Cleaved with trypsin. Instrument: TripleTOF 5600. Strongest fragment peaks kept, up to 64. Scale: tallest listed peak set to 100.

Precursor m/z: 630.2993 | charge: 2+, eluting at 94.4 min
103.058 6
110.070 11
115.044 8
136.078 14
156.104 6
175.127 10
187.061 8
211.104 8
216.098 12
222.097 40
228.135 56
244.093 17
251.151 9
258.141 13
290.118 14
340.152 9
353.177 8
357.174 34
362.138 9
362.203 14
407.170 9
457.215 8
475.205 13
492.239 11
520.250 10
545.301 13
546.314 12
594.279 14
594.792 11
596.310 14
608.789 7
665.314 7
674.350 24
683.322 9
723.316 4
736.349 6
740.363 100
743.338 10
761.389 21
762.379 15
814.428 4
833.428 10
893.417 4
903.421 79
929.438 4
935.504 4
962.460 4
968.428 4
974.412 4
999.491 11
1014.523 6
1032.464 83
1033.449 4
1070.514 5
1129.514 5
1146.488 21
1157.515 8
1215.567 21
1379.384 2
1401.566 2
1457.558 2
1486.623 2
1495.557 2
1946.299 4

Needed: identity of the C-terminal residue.
K = lysine.

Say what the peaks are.
362.203 y3 +SQK | 596.310 y5 +YA | 740.363 y7 +GS | 903.421 y8 +Y | 1032.464 y9 +E | 1146.488 y10 +N | 228.135 b2 +LN | 357.174 b3 +E | 520.250 b4 +Y | 258.141 y2-NH3 | 665.314 y6-H2O | 211.104 b2-NH3 | 340.152 b3-NH3 | 216.098 internal SQ | 244.093 internal NE | 136.078 immonium Y

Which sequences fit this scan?
  LNEYGSYASQK (99%)

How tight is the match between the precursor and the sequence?
Compared with the calculated m/z (630.2988), the error amounts to +0.8 ppm.

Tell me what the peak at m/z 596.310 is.
The ion at m/z 596.310 is y5, corresponding to the last 5 residues (YASQK), charge 1+.

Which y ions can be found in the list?
y3, y5, y7, y8, y9 and y10.

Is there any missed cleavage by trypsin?
Count: 0.